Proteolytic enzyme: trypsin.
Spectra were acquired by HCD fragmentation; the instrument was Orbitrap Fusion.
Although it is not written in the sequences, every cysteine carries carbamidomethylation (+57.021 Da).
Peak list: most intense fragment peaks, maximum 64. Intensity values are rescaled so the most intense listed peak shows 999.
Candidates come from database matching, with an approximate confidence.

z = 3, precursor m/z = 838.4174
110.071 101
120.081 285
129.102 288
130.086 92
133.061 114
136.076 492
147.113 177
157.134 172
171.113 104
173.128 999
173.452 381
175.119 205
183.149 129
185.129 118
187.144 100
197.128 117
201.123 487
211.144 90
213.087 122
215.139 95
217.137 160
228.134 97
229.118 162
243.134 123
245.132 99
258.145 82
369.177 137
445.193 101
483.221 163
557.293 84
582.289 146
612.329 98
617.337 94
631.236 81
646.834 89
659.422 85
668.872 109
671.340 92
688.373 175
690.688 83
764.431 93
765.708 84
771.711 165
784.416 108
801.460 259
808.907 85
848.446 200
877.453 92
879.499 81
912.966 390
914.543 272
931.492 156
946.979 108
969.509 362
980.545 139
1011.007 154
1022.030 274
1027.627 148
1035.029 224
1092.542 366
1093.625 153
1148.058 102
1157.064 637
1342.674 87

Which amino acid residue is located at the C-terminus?
Arginine (R).

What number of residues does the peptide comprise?
Its length is 21 residues.

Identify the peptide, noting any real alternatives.
SIEDMLEQFKADRADYLELAR (99%)

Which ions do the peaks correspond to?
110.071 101 ?
120.081 285 immonium F
129.102 288 ?
130.086 92 ?
133.061 114 ?
136.076 492 immonium Y
147.113 177 ?
157.134 172 internal-LA-28
171.113 104 ?
173.128 999 a2
173.452 381 ?
175.119 205 y1
183.149 129 ?
185.129 118 internal-LA
187.144 100 ?
197.128 117 ?
201.123 487 b2
211.144 90 ?
213.087 122 ?
215.139 95 internal-IE-28
217.137 160 internal-ML-28
228.134 97 ?
229.118 162 ?
243.134 123 internal-IE
245.132 99 internal-ML
258.145 82 ?
369.177 137 ?
445.193 101 b4
483.221 163 ?
557.293 84 ?
582.289 146 ?
612.329 98 ?
617.337 94 ?
631.236 81 ?
646.834 89 y11^2
659.422 85 ?
668.872 109 ?
671.340 92 ?
688.373 175 ?
690.688 83 ?
764.431 93 y6
765.708 84 ?
771.711 165 y19^3
784.416 108 y13^2
801.460 259 ?
808.907 85 ?
848.446 200 y14^2
877.453 92 ?
879.499 81 ?
912.966 390 y15^2
914.543 272 ?
931.492 156 ?
946.979 108 ?
969.509 362 y16^2
980.545 139 ?
1011.007 154 ?
1022.030 274 ?
1027.627 148 ?
1035.029 224 y17^2
1092.542 366 y18^2
1093.625 153 ?
1148.058 102 y19-18^2
1157.064 637 y19^2
1342.674 87 ?